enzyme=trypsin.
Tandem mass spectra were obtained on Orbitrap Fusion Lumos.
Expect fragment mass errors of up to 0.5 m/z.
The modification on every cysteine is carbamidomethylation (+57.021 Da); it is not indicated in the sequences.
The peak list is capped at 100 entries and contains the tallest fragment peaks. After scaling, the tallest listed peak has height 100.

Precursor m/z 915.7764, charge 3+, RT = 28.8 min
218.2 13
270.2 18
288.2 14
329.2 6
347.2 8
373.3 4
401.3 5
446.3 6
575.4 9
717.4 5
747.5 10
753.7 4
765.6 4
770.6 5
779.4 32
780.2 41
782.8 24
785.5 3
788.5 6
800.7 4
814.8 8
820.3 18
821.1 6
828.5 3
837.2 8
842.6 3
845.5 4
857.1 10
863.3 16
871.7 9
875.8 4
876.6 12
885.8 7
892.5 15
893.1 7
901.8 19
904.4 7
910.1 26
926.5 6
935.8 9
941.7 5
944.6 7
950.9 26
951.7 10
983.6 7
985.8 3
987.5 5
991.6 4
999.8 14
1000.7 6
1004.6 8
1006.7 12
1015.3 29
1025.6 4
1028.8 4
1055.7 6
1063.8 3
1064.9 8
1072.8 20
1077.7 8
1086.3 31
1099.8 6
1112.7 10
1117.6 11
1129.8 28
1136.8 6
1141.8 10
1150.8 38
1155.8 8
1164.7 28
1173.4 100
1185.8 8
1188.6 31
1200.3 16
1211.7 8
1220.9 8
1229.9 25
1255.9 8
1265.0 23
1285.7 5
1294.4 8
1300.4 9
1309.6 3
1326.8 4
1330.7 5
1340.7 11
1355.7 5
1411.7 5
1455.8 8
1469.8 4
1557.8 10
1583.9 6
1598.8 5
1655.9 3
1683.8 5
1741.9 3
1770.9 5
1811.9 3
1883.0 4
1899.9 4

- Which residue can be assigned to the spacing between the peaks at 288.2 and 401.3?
  Observed 113.1, residue mass 113.1, matched to leucine or isoleucine (L/I).

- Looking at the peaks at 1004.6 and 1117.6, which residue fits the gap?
  The separation is 113.0, consistent with leucine or isoleucine (L/I) at residue mass 113.1.

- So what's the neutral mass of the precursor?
  The calculation (m/z − 1.00728) × 3 returns 2744.307 Da.

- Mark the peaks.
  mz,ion
218.2,y_2
347.2,y_3
446.3,y_4
575.4,y_5
747.5,y_7
876.6,y_8
1004.6,y_9
1117.6,y_10
1330.7,y_12
1557.8,y_14
779.4,y_14(2+)
837.2,y_15(2+)
901.8,y_16(2+)
950.9,y_17(2+)
1015.3,y_18(2+)
1072.8,y_19(2+)
1129.8,y_20(2+)
1173.4,y_21(2+)
782.8,y_21(3+)
1229.9,y_22(2+)
820.3,y_22(3+)
1294.4,y_23(2+)
288.2,b_3
401.3,b_4
717.4,b_7
845.5,b_8
944.6,b_9
1188.6,b_11
765.6,b_14(2+)
1741.9,b_16
871.7,b_16(2+)
935.8,b_17(2+)
999.8,b_18(2+)
1028.8,b_19(2+)
1086.3,b_20(2+)
1150.8,b_21(2+)
1200.3,b_22(2+)
1265.0,b_23(2+)
1300.4,b_24(2+)
329.2,y_3-H2O
987.5,y_9-NH3
1469.8,y_13-NH3
1883.0,y_17-H2O
1220.9,y_22-H2O(2+)
270.2,b_3-H2O
1055.7,b_10-H2O
1141.8,b_21-H2O(2+)
1255.9,b_23-H2O(2+)
373.3,a_4
892.5,y_24(3+) or y_16-H2O(2+)
910.1,prec-H2O(3+)

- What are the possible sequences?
  1. ASEISNDKVEDARNVLQEGDEVEAK (high, 99%)

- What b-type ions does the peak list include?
  b3, b4, b7, b8, b9, b11, b14, b16, b17, b18, b19, b20, b21, b22, b23 and b24.

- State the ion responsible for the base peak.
  For m/z 1173.4, the assignment is y_21(2+): the last 21 residues (SNDKVEDARNVLQEGDEVEAK), charge 2+.